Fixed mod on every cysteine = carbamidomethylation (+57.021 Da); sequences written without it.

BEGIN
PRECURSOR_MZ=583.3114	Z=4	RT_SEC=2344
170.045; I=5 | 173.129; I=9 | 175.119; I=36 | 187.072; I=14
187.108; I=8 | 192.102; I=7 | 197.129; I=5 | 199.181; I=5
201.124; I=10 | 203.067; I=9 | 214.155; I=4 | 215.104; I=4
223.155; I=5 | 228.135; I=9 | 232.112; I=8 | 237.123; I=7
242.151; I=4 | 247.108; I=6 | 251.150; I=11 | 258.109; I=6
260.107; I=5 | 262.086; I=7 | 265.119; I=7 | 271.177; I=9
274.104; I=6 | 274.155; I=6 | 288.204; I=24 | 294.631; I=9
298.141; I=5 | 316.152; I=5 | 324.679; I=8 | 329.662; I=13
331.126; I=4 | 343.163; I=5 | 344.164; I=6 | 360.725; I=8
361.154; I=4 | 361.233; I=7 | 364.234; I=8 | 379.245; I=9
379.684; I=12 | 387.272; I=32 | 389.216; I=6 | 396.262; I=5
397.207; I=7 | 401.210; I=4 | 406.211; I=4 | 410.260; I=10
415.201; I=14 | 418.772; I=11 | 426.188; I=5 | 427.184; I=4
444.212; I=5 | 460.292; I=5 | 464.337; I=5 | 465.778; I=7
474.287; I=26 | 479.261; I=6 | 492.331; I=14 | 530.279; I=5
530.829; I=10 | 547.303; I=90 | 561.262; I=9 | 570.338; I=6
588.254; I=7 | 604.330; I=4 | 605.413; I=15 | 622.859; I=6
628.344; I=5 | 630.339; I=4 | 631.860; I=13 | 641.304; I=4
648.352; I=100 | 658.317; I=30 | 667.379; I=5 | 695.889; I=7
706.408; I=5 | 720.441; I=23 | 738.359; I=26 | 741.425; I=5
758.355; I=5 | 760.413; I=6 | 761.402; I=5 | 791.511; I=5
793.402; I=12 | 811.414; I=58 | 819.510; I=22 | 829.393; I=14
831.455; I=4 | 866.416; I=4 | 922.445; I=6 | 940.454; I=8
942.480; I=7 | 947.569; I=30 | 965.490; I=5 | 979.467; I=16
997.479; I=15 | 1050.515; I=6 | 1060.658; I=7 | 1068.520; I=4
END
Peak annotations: 648.352 y5, 547.303 y4, 811.414 y6, 175.119 y1, 387.272 y3, 947.569 b8, 474.287 b8^2, 288.204 y2, 720.441 b6, 819.510 b7, 979.467 y8-H2O, 605.413 b5, 997.479 y8, 492.331 b4, 187.072 internal-DA, 631.860 b11^2, 793.402 y6-H2O, 251.150 internal-LH, 201.124 internal-LS, 410.260 b7^2, 530.829 b9^2, 228.135 internal-VQ, 203.067 internal-SD, 379.245 b3, 271.177 y2-NH3, 173.129 internal-LS-CO, 360.725 b6^2, 324.679 y5^2, 187.108 internal-DV-CO, 232.112 internal-CV-CO, 364.234 internal-LHI, 940.454 y7, 265.119 internal-YT, 1060.658 b9, 397.207 y6-H2O^2, 237.123 internal-YT-CO, 465.778 b8-NH3^2, 695.889 b13^2, 262.086 internal-TC, 361.233 b3-H2O, 1050.515 y9-H2O, 247.108 internal-YT-H2O, 274.155 y4^2, 922.445 y7-H2O, 479.261 internal-HIID, 258.109 internal-AGE, 760.413 b14^2, 274.104 internal-SDA, 622.859 b11-H2O^2, 260.107 internal-CV, 343.163 internal-DVQ, 530.279 y4-NH3, 667.379 b12^2, 223.155 internal-LH-CO, 298.141 internal-LSD-H2O, 464.337 a4, 791.511 a7, 316.152 internal-LSD, 444.212 internal-QLSD, 406.211 y6^2, 215.104 internal-DV, 331.126 internal-SDAG, 1068.520 y9, 630.339 y5-H2O, 361.154 internal-TCV, 214.155 internal-QL-CO, 242.151 internal-QL
Likeliest peptide: KLHIIDVQLSDAGEYTCVLR (0.99)
Modifications: only the fixed ones
Elemental formula: C102H168N28O32S
Monoisotopic mass: 2329.2100 Da
Measured neutral mass: 2329.216 Da
Stretches of unproven order: K1-H3, S10-D11

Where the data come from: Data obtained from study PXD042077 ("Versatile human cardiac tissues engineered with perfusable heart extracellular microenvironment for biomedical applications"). Taxonomy: Sus scrofa domesticus. Decellularized porcine heart extracellular matrix (HEM) hydrogel, used as a scaffold for engineered human cardiac tissues, was profiled by bottom-up proteomics. The design tests reproducibility across production batches from one donor (A#1–A#3) and across different donor hearts (A, B, C). Recorded for this sample: material: decellularized heart extracellular matrix hydrogel. Digestion was done with trypsin. Precursors were fragmented using HCD; instrument: Q Exactive HF.